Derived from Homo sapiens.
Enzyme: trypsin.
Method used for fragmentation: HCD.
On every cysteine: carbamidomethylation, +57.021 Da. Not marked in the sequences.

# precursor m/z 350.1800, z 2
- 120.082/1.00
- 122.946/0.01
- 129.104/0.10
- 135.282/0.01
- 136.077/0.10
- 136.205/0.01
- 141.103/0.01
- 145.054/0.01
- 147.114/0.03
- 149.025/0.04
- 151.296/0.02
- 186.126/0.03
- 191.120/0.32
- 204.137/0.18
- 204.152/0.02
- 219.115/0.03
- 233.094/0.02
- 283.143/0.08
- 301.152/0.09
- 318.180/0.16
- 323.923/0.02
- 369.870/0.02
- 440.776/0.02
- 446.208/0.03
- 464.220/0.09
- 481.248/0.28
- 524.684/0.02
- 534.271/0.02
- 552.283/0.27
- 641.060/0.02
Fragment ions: y(1) (147.114) | y(2) (204.137) | y(3) (318.180) | y(4) (481.248) | y(5) (552.283) | b(2) (219.115) | y(1)-H2O (129.104) | y(2)-H2O (186.126) | y(3)-NH3 (301.152) | y(4)-NH3 (464.220) | a(2) (191.120) | F immonium (120.082) | Y immonium (136.077)
Interpretation: FAYNGK (prob. 99%)
Chemical formula: C33H46N8O9 | Error: +9.5 ppm | Cleavages seen: 5 of 5 | Protein's organism: Homo sapiens | Neutral mass: 698.345 Da